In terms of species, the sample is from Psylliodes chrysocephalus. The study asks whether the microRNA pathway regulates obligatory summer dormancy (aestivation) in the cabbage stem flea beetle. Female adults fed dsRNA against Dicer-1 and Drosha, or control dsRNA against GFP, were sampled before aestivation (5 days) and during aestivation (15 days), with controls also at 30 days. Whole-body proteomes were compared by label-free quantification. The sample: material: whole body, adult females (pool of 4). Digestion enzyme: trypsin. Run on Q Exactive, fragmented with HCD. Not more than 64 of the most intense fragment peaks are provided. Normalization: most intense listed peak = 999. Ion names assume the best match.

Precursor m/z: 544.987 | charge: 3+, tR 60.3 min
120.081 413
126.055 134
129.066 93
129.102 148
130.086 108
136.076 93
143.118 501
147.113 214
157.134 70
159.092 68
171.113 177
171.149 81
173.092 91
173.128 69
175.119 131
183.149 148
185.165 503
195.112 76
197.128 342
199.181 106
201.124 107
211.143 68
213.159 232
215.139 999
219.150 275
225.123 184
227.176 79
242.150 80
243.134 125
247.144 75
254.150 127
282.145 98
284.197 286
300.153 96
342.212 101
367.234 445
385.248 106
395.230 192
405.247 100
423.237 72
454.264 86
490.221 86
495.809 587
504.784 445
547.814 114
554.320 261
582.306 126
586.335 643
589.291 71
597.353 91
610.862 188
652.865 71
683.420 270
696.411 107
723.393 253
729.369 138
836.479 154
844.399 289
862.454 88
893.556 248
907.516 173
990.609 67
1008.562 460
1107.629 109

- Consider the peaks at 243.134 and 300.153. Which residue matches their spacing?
  Observed 57.019, residue mass 57.021, matched to glycine (G).

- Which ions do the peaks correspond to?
  y1 +K at 147.113; y5 at 586.335; y6 +H at 723.393; y7 +I at 836.479; y8 +A at 907.516; y8^2 at 454.264; y9 +T at 1008.562; y9^2 at 504.784; y10 +V at 1107.629; y10^2 at 554.320; y11^2 +L at 610.862; b2 +EI at 243.134; b3 +G at 300.153; y1-18 at 129.102; y1-17 at 130.086; b2-18 at 225.123; b3-18 at 282.145; b4-18 at 395.230; a2 at 215.139; IGI internal at 284.197; TAIH internal at 423.237; imm(W) at 159.092

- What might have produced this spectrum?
  EIGILVTAIHPGWVK, 99%

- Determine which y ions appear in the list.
  y1, y5, y6, y7, y8, y9, y10 and y11.